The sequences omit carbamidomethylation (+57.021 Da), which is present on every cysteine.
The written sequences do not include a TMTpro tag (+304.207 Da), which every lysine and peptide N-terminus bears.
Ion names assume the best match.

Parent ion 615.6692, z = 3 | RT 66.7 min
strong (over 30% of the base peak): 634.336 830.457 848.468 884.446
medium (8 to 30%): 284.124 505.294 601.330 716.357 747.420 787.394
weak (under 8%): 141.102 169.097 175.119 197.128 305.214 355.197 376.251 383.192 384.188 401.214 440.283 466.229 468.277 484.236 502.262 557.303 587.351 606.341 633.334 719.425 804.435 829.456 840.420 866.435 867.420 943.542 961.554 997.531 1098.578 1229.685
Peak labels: 141.102 [internal PA-CO], 169.097 [internal PA], 175.119 [y1], 284.124 [internal PAD], 305.214 [tag ion], 376.251 [b1], 383.192 [internal PADV], 384.188 [y3-NH3], 401.214 [y3], 484.236 [internal PADVT], 502.262 [y4], 505.294 [b2], 601.330 [y5], 634.336 [b3], 716.357 [y6], 719.425 [a4], 747.420 [b4], 787.394 [y7], 830.457 [b5-H2O], 848.468 [b5], 866.435 [y8-H2O], 867.420 [y8-NH3], 884.446 [y8], 943.542 [b6-H2O], 961.554 [b6], 997.531 [y9], 1098.578 [y10]
ID: AEEITIPADVTPER, probability 0.99
Modified residues: only the fixed ones | Theoretical neutral mass: 1843.9852 Da | Intensity explained: 91% | Backbone bonds with an ion: 12 of 13 | Organism: Rattus norvegicus | Precursor neutral mass: 1843.986 Da | Residues the ladder does not order: P12-E13

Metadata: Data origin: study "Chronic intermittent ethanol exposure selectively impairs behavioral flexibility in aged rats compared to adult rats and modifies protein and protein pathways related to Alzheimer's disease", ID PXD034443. The sample comes from Rattus norvegicus. Sample conditions: material: hippocampus; time: aged (70 weeks old at start); tmt mix: ethanol gavage and water gavage rats; fraction: 11. The sample was digested using trypsin. Tandem mass spectra were obtained on Q Exactive HF.